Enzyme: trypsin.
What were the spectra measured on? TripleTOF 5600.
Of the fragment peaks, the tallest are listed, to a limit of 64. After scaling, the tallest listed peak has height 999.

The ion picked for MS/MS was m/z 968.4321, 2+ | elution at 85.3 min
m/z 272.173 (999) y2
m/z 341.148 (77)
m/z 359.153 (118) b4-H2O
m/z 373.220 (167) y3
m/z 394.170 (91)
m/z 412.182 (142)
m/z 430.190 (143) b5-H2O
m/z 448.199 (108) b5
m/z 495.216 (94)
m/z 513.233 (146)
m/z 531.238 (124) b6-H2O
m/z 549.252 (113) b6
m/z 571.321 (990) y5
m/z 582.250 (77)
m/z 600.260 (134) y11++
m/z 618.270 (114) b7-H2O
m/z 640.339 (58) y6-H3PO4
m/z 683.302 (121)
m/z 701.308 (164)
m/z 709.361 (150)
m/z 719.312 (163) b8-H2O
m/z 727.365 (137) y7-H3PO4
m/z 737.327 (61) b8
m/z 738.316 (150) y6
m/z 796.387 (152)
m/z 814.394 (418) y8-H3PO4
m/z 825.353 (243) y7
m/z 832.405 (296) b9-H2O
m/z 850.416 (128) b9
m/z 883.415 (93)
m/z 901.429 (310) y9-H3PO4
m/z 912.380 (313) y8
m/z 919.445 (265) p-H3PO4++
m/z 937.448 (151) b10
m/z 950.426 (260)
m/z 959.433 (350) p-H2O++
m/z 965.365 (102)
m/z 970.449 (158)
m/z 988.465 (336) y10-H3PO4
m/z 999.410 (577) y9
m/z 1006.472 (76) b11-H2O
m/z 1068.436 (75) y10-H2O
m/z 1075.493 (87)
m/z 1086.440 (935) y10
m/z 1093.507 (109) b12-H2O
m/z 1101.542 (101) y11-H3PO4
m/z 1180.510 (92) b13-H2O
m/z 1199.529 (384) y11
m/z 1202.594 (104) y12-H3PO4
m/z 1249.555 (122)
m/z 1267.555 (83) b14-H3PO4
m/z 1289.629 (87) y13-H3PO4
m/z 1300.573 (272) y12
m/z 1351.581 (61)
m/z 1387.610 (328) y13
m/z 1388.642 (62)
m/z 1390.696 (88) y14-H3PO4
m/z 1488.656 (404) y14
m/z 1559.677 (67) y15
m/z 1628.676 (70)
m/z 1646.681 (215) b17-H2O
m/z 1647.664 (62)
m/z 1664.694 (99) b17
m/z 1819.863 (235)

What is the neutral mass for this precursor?
It comes to 1934.850 Da, via (m/z − 1.00728) × 2.

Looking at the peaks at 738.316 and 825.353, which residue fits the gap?
The residue mass of serine (S) is 87.032, which matches the gap of 87.037.

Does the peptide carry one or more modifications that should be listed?
Yes, modified as follows: phosphorylation on S14.

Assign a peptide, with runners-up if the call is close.
1) SSTTATSTLSSSSS[+79.9663]PTTPR 98%

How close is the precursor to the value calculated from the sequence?
We calculate m/z 968.4308, so the error is +1.4 ppm.

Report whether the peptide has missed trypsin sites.
None present.

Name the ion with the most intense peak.
The annotation at m/z 272.173 is y2, which stands for the last 2 residues (PR), charge 1+.